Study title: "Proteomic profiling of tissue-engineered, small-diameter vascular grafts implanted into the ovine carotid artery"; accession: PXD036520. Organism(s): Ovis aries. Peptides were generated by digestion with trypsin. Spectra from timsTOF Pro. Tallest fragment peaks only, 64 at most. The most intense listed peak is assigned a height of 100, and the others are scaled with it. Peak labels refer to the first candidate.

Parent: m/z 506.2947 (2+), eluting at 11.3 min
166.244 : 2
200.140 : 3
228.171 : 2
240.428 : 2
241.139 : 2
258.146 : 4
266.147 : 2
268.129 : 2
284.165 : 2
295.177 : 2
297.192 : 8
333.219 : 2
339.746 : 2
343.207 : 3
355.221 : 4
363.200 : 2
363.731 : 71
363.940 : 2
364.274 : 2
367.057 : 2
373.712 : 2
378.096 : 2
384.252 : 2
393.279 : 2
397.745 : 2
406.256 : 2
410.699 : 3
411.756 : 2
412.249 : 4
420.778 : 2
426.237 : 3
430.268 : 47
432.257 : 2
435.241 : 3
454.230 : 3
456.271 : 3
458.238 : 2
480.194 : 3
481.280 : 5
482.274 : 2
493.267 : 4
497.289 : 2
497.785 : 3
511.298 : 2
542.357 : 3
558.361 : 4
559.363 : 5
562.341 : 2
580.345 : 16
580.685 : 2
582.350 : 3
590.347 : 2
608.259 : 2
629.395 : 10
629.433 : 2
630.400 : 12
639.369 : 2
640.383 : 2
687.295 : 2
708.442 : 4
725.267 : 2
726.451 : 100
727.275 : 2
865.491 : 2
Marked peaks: [(200.140, "int AK"), (228.171, "y2-H2O"), (258.146, "a3"), (268.129, "b3-H2O"), (297.192, "int PAK"), (333.219, "y3"), (355.221, "y7-NH3 2+"), (363.731, "y7 2+"), (411.756, "y8-NH3 2+"), (412.249, "y4-H2O"), (426.237, "a5"), (430.268, "y4"), (454.230, "b5"), (481.280, "int PAKPS"), (497.289, "parent-H2O 2+"), (497.785, "parent-NH3 2+"), (558.361, "y5"), (580.345, "int PAKPSV"), (629.395, "y6"), (708.442, "y7-H2O"), (726.451, "y7"), (865.491, "b9")]
ID: DGLPAKPSVK
Match confidence: 99%
Next best: none
PTMs: none
Formula: C45H78N12O14
Bond coverage: 6 of 9